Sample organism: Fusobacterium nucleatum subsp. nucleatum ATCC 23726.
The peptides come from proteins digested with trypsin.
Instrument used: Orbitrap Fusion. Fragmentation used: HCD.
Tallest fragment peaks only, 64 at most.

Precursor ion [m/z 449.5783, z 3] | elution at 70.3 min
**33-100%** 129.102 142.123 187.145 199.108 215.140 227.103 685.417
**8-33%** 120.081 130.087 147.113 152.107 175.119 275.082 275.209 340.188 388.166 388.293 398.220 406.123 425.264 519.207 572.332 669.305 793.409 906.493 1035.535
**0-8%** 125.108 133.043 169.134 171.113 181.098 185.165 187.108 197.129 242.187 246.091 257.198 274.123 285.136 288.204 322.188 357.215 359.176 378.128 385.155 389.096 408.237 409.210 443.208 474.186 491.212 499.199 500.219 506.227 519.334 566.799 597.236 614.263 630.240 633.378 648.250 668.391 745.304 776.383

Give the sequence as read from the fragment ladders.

Charge 3+ and m/z 449.5783 put the neutral mass of the precursor at 1345.713 Da.

y series (read from the C-terminus; start 19.018, water plus a proton):
y1 147.113: +128.095 = K
y2 275.209: +128.096 = K
y3 388.293: +113.084 = L/I
y4 519.334: +131.041 = M
y5 633.378: +114.044 = N
y6 793.409: +160.031 = C(+57.02)
y7 906.493: +113.084 = L/I
y8 1035.535: +129.042 = E
From the last y ion to the intact peptide (MH+): 311.19 = a stretch of undetermined residues

The steps fix [gap 311.19]ELC(+57.02)NMLKK, where a mass stands for residues that they leave open. L is written for L/I.

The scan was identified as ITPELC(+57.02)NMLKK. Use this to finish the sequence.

311.19: ITP, 311.185 by calculation
Total: 1345.710 Da calculated, 1345.713 Da from the precursor.

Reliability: 0.99
Peak assignments: 187.145 a2, 129.102 y1-18, 215.140 b2, 406.123 int(C(+57.02)NM), 147.113 y1, 275.209 y2, 906.493 y7, 130.087 y1-17, 793.409 y6, 340.188 int(PEL), 388.166 int(LC(+57.02)N), 519.207 int(LC(+57.02)NM), 388.293 y3, 1035.535 y8, 614.263 int(PELC(+57.02)N), 519.334 y4, 633.378 y5, 133.043 Imm-C(cam), 745.304 int(PELC(+57.02)NM), 257.198 y2-18, 500.219 int(PELC(+57.02)), 359.176 int(NML), 197.129 b2-18, 566.799 y9(2+), 776.383 y6-17